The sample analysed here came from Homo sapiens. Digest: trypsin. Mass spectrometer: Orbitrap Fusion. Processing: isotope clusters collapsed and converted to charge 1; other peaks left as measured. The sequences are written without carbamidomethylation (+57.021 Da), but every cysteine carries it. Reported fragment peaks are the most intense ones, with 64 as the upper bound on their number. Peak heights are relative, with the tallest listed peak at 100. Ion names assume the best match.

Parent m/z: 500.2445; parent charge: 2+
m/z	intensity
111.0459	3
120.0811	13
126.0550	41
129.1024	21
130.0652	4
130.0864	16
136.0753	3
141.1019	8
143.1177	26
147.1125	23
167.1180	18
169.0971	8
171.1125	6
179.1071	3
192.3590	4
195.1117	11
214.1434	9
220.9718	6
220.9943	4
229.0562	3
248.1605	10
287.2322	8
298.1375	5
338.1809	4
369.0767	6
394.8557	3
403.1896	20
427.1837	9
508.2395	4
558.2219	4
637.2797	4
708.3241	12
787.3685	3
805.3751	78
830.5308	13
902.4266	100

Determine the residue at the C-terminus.
It is lysine (K).

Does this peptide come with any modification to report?
No modifications to list.

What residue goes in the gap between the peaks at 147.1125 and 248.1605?
The gap is 101.0480, which matches threonine (T), residue mass 101.0477.

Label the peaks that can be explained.
147.1125,y1
248.1605,y2
508.2395,y4
637.2797,y5
708.3241,y6
805.3751,y7
403.1896,y7^2
902.4266,y8
195.1117,b2
129.1024,y1-18
130.0864,y1-17
787.3685,y7-18
167.1180,a2
141.1019,internal-PA-28
169.0971,internal-PA
298.1375,internal-PAE
427.1837,internal-PAEE
558.2219,internal-PAEEM

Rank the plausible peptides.
- PPPAEEMTK (99%)

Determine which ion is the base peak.
The ion y8 gives the peak at m/z 902.4266; it corresponds to the last 8 residues (PPAEEMTK), charge 1+.

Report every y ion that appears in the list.
y1, y2, y4, y5, y6, y7 and y8.

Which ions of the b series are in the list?
b2.